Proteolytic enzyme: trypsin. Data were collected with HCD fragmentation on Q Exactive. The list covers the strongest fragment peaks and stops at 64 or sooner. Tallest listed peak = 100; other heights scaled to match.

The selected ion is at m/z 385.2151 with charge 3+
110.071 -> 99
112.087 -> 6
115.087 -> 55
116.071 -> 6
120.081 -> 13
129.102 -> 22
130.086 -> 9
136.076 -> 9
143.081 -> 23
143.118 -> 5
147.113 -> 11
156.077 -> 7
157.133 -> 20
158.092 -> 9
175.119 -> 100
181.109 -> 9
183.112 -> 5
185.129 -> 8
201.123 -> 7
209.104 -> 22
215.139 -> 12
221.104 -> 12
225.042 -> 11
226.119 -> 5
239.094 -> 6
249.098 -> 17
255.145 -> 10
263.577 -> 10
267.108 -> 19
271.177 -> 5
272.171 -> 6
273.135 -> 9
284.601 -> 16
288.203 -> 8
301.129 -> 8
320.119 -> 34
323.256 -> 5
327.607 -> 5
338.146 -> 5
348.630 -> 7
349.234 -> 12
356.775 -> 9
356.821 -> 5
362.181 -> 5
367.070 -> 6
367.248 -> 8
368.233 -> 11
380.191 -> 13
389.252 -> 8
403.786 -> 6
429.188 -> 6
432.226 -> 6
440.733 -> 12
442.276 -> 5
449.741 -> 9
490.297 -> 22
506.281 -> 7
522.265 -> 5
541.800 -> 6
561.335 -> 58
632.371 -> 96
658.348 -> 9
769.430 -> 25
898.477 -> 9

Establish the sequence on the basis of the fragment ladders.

The neutral mass is 1152.623 Da for the 3+ precursor at m/z 385.2151.

Starting from water plus a proton (19.018), the y series reads from the C-terminus:
y1 175.119: +156.101 = R
y2 288.203: +113.084 = L/I
y3 389.252: +101.049 = T
y4 490.297: +101.045 = T
y5 561.335: +71.038 = A
y6 632.371: +71.036 = A
y7 769.430: +137.059 = H
y8 898.477: +129.047 = E
End of the y ladder to MH+: 255.15 = a mass that would fit R + V

In the b series, reading runs from the N-terminus and begins at a proton (1.007):
b2 143.081: +142.074 = a mass that would fit A + A
b? 522.265: +379.184 = a gap that this step does not resolve

Across the two ladders, b 143.081 to the complement of y 898.477: 113.08 = L/I

What the steps support is [gap 142.074]LEHAATTLR; they leave the rest open. L = Leu or Ile.

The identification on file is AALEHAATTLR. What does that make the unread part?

142.074 = AA (calculated 142.074)
Calculated mass 1152.625 Da; observed 1152.623 Da.

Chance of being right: 99%
Annotated peaks:
- 175.119: y1
- 288.203: y2
- 389.252: y3
- 490.297: y4
- 561.335: y5
- 632.371: y6
- 769.430: y7
- 898.477: y8
- 449.741: y8(2+)
- 506.281: y9(2+)
- 541.800: y10(2+)
- 143.081: b2
- 522.265: b5
- 158.092: y1-NH3
- 271.177: y2-NH3
- 440.733: y8-H2O(2+)
- 115.087: a2
- 157.133: internal AL-CO
- 181.109: internal HA-CO
- 185.129: internal AL
- 209.104: internal HA
- 215.139: internal TL
- 249.098: internal EH-H2O
- 267.108: internal EH
- 338.146: internal EHA
- 362.181: internal LEH-H2O
- 380.191: internal LEH
- 110.071: immonium H
- 112.087: immonium R-NH3